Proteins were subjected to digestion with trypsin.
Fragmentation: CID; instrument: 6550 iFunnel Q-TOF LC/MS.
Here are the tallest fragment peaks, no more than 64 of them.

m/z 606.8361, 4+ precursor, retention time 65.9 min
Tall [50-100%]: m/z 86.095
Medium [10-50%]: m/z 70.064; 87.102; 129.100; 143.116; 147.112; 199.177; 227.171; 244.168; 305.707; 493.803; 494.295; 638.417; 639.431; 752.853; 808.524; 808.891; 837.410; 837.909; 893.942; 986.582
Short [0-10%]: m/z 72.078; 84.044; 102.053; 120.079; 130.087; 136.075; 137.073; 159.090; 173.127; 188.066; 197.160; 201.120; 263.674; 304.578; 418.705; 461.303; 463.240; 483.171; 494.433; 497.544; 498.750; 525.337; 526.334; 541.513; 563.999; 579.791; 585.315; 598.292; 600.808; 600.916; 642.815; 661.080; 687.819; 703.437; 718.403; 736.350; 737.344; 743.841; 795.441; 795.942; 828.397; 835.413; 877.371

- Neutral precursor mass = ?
  Using (m/z − 1.00728) × 4, the mass is 2423.315 Da.

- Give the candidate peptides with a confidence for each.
  TVKPVILGLETDHSVVAEYEPK
Chance of being right: 0.90
Competing matches: none close

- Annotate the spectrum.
  70.064 is imm P, 72.078 is imm V, 84.044 is imm E-H2O, 86.095 is imm L/I, 102.053 is imm E, 129.100 is y1-H2O, 130.087 is y1-NH3, 136.075 is imm Y, 147.112 is y1, 173.127 is a2, 201.120 is b2, 244.168 is y2, 461.303 is b9^2, 525.337 is b5, 579.791 is y10^2, 638.417 is b6, 687.819 is y12^2, 736.350 is y6, 743.841 is y13-NH3^2, 795.441 is b15^2, 795.942 is b15^2 iso1, 808.524 is b8, 808.891 is y14^2, 828.397 is y15-H2O^2, 835.413 is y7, 837.410 is y15^2, 837.909 is y15^2 iso1, 893.942 is y16^2

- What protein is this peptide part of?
  glutathione transferase (L484_009075, W9QWQ9, Morus notabilis), residues 120 to 141.